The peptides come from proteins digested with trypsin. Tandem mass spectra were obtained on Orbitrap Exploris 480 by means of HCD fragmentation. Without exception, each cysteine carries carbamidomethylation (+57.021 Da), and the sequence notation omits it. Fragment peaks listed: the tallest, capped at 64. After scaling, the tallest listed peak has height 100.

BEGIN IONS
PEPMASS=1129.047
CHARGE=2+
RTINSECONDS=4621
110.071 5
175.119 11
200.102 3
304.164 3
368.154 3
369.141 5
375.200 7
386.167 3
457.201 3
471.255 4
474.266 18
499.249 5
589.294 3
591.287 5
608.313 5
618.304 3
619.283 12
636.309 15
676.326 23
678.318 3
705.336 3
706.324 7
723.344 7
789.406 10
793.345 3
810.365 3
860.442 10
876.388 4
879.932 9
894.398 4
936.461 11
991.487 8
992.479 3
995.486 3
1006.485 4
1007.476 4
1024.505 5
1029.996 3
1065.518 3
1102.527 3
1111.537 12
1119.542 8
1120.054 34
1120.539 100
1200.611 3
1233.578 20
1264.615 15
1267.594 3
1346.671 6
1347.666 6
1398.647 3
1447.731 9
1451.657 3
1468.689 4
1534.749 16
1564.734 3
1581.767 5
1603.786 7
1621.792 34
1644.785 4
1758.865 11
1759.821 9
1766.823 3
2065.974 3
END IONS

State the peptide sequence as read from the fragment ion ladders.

Precursor m/z = 1129.047, charge = 2+, neutral mass = 2256.079 Da.

Take water plus a proton (19.018) as the start and read the y series from the C-terminus:
y1 175.119: +156.101 = R
y2 304.164: +129.045 = E
y3 375.200: +71.036 = A
y4 474.266: +99.066 = V
y5 589.294: +115.028 = D
y6 676.326: +87.032 = S
y7 789.406: +113.080 = L/I
y8 860.442: +71.036 = A
y9 991.487: +131.045 = M
y10 1119.542: +128.055 = Q
y11 1233.578: +114.036 = N
y12 1346.671: +113.093 = L/I
y13 1447.731: +101.060 = T
y14 1534.749: +87.018 = S
y15 1621.792: +87.043 = S
y16 1758.865: +137.073 = H
Subtracting the last y ion from MH+: 498.22 = an open gap

b series, read from the N-terminus, beginning at a proton (1.007):
b2 200.102: +199.095 = maybe A + Q; order not shown
b 386.167: +186.065 = maybe W, or A + D, or E + G; order not shown
b 499.249: +113.082 = L/I
b 636.309: +137.060 = H
b 723.344: +87.035 = S
b 810.365: +87.021 = S
b 1024.505: +214.140 = maybe L/I + T; order not shown
b 1468.689: +444.184 = an open gap
b 1581.767: +113.078 = L/I

So far the sequence reads <199.095><186.065>LHSSTLNQMALSDVAER, with masses in place of the unread parts. L = Leu or Ile.

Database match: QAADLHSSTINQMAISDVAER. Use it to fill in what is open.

199.095 Da is QA, whose residues add up to 199.096.
186.065 Da is AD, whose residues add up to 186.064.
The peptide's calculated mass is 2256.080 Da.

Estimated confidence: almost certain
Assigned peaks: 110.071: imm(H); 175.119: y1; 200.102: b2; 304.164: y2; 368.154: b4-H2O; 369.141: b4-NH3; 375.200: y3; 386.167: b4; 471.255: a5; 474.266: y4; 499.249: b5; 589.294: y5; 608.313: a6; 618.304: b6-H2O; 619.283: b6-NH3; 636.309: b6; 676.326: y6; 705.336: b7-H2O; 706.324: b7-NH3; 723.344: b7; 789.406: y7; 793.345: b8-NH3; 810.365: b8; 860.442: y8; 879.932: y16++; 894.398: b9-NH3; 936.461: y17++; 991.487: y9; 1006.485: b10-H2O; 1007.476: b10-NH3; 1024.505: b10; 1102.527: y10-NH3; 1119.542: y10; 1120.054: p-H2O++; 1120.539: p-NH3++; 1233.578: y11; 1346.671: y12; 1347.666: y12 isotope; 1447.731: y13; 1451.657: b14-NH3; 1468.689: b14; 1534.749: y14; 1564.734: b15-NH3; 1581.767: b15; 1603.786: y15-H2O; 1621.792: y15; 1758.865: y16; 1766.823: b17-NH3; 2065.974: b20-NH3